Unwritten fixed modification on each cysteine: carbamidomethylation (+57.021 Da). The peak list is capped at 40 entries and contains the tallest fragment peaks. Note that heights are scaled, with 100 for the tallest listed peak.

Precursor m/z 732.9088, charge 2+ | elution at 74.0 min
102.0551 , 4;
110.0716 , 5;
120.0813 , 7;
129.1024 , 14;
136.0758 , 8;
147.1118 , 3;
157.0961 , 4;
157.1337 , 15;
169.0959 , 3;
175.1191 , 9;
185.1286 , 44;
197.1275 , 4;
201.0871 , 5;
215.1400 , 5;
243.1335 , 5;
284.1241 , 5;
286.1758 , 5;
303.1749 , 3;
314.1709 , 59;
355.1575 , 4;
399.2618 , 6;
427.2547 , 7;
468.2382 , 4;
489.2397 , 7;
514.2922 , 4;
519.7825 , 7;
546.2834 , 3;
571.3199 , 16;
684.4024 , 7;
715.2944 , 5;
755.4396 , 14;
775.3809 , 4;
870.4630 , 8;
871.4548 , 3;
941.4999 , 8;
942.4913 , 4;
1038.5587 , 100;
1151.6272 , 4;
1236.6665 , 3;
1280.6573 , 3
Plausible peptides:
* LAELPADALGPLQ[Deamidated]R, 0.75
Precursor neutral mass: 1463.803 Da
Fragment assignments: immonium E 102.0551, a2 157.1337, int. PA 169.0959, y1 175.1191, b2 185.1286, int. AE 201.0871, int. EL-28 215.1400, int. EL 243.1335, int. PAD 284.1241, a3 286.1758, b3 314.1709, a4 399.2618, b4 427.2547, y4 514.2922, y10^2 519.7825, y5 571.3199, y6 684.4024, y7 755.4396, y8 870.4630, y9 941.4999, y10 1038.5587

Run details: Organism: Homo sapiens. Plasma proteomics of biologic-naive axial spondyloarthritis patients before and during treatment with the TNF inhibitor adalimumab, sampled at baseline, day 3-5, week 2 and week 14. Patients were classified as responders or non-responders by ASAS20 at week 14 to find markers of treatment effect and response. Recorded for this sample: material: depleted plasma; treatment: adalimumab; clinical group: axial spondyloarthritis, non-responder. Protease used: trypsin. Recorded on Q Exactive HF.